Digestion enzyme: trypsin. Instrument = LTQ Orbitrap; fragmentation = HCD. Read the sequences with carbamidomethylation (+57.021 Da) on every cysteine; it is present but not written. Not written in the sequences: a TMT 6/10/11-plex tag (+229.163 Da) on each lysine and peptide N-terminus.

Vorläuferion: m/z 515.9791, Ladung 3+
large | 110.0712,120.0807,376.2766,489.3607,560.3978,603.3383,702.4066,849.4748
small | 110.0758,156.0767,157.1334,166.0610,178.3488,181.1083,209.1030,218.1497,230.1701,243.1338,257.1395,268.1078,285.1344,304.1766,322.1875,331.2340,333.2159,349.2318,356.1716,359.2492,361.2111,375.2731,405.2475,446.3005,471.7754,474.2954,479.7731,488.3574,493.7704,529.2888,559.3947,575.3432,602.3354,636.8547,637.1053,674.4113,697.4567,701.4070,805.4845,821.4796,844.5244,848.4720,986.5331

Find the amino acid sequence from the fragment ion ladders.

Since the precursor at m/z 515.9791 has charge 3+, its neutral mass is 1544.915 Da.

The y ions, taken from the C-terminus, build up from water plus a proton (19.018):
y1 376.2766: +357.2588 = K(+229.16)
y2 489.3607: +113.0841 = L/I
y3 560.3978: +71.0371 = A
y4 697.4567: +137.0589 = H
y5 844.5244: +147.0677 = F
The whole peptide (MH+) lies 701.40 above the last y ion, matching residues not identified by this step

b ions: N-terminus first, starting mass one proton (1.007):
b1 361.2111: +360.2038 = M with the terminal +229.16
b2 474.2954: +113.0843 = L/I
b3 603.3383: +129.0429 = E
b4 702.4066: +99.0683 = V
b5 849.4748: +147.0682 = F
b6 986.5331: +137.0583 = H
From the final b ion to the whole peptide (MH+ minus water): 541.38 = residues not identified by this step

The matched sequence, MLEVFHAIK, has a theoretical mass of 1544.915 Da. These steps cannot tell L from I.

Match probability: 99%
Fragment ions:
603.3383: b3
702.4066: b4
110.0712: imm H
560.3978: y3
489.3607: y2
849.4748: b5
376.2766: y1
120.0807: imm F
474.2954: b2
230.1701: cleaved tag
697.4567: y4
361.2111: b1
349.2318: y4++
821.4796: a5
674.4113: a4
575.3432: a3
209.1030: internal-HA
493.7704: b6++
181.1083: internal-HA-CO
285.1344: internal-FH
257.1395: internal-FH-CO
844.5244: y5
333.2159: a1
446.3005: a2
529.2888: b7++
356.1716: internal-FHA
243.1338: internal-LE
322.1875: internal-HAI
359.2492: y1-NH3
986.5331: b6